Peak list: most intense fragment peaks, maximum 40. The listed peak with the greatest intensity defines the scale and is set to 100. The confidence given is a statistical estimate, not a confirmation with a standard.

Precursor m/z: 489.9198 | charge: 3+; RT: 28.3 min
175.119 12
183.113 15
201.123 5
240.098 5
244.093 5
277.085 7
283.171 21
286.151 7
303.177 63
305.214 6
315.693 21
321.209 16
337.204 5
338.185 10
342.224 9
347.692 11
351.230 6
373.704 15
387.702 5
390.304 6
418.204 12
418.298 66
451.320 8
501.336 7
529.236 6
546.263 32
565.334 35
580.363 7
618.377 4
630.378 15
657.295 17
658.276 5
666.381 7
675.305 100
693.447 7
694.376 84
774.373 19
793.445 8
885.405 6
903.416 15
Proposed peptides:
- (tmtpro)-LM(ox)EVEQDQR (prob. 0.99)
Modified residues: a TMTpro tag on the N-terminus and oxidation on M2
Precursor mass error: +1.1 ppm
Explained intensity: 76%
Bonds covered: 8 of 8
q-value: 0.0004
Source protein: CaM kinase-like vesicle-associated protein (Camkv, Q3UHL1)
Location: 266-274
Measured neutral mass: 1466.738 Da
Peak identities: {"y1": 175.119, "internal QD": 244.093, "internal M(ox)E": 277.085, "y2-NH3": 286.151, "y2": 303.177, "whole tag": 305.214, "a1": 390.304, "y3": 418.204, "b1": 418.298, "b2-CH4SO": 501.336, "y4-NH3": 529.236, "y4": 546.263, "b2": 565.334, "b3-CH4SO": 630.378, "y5-H2O": 657.295, "y5-NH3": 658.276, "a3": 666.381, "y5": 675.305, "b3": 694.376, "y6": 774.373, "b4": 793.445, "y7-H2O": 885.405, "y7": 903.416}

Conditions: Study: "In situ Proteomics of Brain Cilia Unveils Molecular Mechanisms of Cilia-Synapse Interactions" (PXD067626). The biological source of the sample is Mus musculus. Conditions of this sample: extract: streptavidin-enriched biotinylated proteins; fraction: fraction 1. Enzymatic digestion was performed using trypsin. Peptides were fragmented with HCD.